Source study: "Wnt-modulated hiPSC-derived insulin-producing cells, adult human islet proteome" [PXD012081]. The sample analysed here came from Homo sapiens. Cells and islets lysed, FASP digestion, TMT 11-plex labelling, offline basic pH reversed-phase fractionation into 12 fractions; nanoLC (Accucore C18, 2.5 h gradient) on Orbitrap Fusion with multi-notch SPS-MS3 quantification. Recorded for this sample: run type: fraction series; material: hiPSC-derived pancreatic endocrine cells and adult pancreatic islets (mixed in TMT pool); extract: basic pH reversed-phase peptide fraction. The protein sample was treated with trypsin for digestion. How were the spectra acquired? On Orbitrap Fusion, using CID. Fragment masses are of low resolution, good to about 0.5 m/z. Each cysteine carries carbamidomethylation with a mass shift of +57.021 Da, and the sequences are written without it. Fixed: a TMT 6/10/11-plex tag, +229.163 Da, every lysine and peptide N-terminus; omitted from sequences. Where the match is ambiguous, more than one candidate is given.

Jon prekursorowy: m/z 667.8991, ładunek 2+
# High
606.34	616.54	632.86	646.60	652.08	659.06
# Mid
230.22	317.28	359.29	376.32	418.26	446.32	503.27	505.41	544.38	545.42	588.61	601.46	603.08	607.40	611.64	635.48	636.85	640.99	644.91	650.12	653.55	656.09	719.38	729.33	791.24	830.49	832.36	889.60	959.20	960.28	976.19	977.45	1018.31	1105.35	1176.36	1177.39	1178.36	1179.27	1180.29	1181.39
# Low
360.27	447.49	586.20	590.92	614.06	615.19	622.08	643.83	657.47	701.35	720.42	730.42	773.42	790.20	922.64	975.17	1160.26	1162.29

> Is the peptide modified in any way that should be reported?
The answer is no.

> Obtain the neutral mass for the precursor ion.
It is 1333.784 Da, since (m/z − 1.00728) × 2 gives that value.

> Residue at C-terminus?
K, lysine.

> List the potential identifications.
SEGLITEK - firm

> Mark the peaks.
317.28 (b1), 359.29 (y1-NH3), 376.32 (y1), 418.26 (a2), 446.32 (b2), 447.49 (b2 13C), 503.27 (b3), 505.41 (y2), 606.34 (y3), 607.40 (y3 13C), 616.54 (b4), 659.06 (p-H2O^2+), 719.38 (y4), 720.42 (y4 13C), 729.33 (b5), 730.42 (b5 13C), 830.49 (b6), 832.36 (y5), 889.60 (y6)

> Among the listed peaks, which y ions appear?
y1, y2, y3, y4, y5 and y6.